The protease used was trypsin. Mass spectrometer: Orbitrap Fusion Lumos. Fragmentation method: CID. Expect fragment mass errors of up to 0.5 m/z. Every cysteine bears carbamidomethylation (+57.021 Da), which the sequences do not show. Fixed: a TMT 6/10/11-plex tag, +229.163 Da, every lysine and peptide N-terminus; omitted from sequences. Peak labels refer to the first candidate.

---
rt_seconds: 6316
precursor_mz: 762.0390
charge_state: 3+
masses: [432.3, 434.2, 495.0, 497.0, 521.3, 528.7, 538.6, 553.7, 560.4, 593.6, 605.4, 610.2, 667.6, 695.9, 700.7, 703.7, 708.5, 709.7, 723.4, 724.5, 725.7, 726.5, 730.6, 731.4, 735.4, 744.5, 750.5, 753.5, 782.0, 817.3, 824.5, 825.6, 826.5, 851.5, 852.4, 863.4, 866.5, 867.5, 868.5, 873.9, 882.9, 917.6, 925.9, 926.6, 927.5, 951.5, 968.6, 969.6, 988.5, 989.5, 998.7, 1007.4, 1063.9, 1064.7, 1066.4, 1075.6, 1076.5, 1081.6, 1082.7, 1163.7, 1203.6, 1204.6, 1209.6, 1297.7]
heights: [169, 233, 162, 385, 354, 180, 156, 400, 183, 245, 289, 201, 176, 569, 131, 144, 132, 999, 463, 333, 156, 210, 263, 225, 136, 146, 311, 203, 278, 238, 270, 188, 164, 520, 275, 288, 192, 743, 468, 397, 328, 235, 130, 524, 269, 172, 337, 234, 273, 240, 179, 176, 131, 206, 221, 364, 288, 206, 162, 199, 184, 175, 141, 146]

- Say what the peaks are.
  m/z 709.7: y(11)^2
m/z 867.5: b(5)
m/z 851.5: y(6)
m/z 868.5: b(5) 13C
m/z 723.4: y(5)
m/z 1075.6: y(8)
m/z 968.6: b(6)
m/z 605.4: b(3) or b(8)^2
m/z 1076.5: y(8) 13C
m/z 852.4: y(6) 13C
m/z 988.5: y(7)
m/z 969.6: b(6) 13C
m/z 1081.6: b(7)
m/z 1203.6: y(9)
m/z 560.4: y(4)
m/z 1204.6: y(9) 13C
m/z 432.3: y(3)
m/z 495.0: y(7)^2
m/z 1082.7: b(7) 13C
m/z 538.6: y(8)^2
m/z 1209.6: b(8)
m/z 708.5: b(10)-18^2

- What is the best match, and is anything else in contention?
  EFVFDTIQSHQYQCPR, probability 99%

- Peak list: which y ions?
  y3, y4, y5, y6, y7, y8, y9 and y11.

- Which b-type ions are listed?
  b5, b6, b7 and b8.

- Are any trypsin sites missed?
  Zero.

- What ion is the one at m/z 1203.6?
  Ion y(9) is the peak at m/z 1203.6: the last 9 residues (QSHQYQCPR), charge 1+.